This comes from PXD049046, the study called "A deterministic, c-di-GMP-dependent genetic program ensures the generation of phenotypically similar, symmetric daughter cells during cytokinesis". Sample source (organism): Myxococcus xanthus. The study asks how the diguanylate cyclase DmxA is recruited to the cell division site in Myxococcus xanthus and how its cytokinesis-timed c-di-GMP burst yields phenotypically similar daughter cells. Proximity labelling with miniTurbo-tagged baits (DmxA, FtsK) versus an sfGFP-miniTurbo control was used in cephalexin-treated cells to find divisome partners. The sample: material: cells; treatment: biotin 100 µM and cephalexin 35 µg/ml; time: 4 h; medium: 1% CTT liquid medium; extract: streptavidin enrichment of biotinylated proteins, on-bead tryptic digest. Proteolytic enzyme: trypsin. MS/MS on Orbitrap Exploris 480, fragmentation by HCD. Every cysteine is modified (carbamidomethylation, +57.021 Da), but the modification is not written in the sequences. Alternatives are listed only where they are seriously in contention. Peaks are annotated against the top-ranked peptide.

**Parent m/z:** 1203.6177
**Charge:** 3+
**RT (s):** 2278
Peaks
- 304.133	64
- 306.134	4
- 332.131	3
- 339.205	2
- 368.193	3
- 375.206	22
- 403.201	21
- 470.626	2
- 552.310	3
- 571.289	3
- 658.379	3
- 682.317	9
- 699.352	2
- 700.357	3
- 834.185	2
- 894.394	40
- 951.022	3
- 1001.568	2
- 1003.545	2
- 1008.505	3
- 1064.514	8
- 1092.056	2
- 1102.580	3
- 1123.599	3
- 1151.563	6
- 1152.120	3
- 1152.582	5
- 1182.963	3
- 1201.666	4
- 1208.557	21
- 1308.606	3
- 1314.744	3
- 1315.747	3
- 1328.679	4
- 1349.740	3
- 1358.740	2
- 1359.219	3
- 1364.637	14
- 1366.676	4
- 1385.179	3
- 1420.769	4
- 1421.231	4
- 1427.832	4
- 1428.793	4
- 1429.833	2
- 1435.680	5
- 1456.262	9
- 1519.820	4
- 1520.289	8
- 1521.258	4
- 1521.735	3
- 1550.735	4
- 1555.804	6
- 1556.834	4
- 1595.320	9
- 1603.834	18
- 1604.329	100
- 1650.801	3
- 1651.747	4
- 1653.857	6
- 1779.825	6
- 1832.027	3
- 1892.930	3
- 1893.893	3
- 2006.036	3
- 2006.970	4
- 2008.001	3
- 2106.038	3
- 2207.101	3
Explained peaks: y5 at 682.317; y7 at 894.394; y9 at 1064.514; y11 at 1208.557; y13 at 1364.637; y14 at 1435.680; y16 at 1650.801; y17 at 1779.825; y18 at 1892.930; y34^3 at 1102.580; b3 at 304.133; b4 at 403.201; b6 at 571.289; b8 at 699.352; b18 at 1603.834; b35^2 at 1653.857; y33-NH3^2 at 1595.320; b4-CH4SO at 339.205; b30-NH3^2 at 1349.740; a4 at 375.206; PAGAA internal at 368.193
Match: VGM(+15.99)VPAGAAALIAAGHTVLIETNAGVGSGIPDSEYQR
Match confidence: highly likely
Other possibilities: nothing close
Calculated monoisotopic mass: 3607.8304 Da; Bonds covered: 15 of 36; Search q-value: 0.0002; Protein's organism: Myxococcus xanthus; Observed mass: 3607.831 Da; Residues the ladder does not order: V1-M3, P5-A6, G7-A8, A9-V18, T22-N23, G25-V26, G27-S28, G29-I30, P31-D32, S33-Y35, Q36-R37